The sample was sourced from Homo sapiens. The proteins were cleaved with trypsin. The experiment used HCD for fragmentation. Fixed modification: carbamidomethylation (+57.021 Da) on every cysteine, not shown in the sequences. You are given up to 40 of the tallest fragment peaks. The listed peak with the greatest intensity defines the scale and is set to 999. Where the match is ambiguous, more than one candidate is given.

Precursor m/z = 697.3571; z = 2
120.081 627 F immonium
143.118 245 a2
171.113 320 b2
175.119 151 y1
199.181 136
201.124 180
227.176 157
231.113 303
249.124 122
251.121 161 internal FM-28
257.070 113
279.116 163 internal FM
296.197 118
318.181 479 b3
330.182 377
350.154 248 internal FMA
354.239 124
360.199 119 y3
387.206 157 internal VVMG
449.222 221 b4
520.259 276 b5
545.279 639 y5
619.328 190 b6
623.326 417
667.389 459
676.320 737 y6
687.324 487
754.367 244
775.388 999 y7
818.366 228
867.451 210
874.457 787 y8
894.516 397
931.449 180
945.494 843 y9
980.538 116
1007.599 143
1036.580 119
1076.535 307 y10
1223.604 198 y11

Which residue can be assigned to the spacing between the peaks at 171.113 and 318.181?
It works out to 147.068, which fits phenylalanine (F) (residue mass 147.068).

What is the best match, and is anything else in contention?
AVFMAVVMGQGQR
Probability correct: 99%

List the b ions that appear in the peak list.
b2, b3, b4, b5 and b6.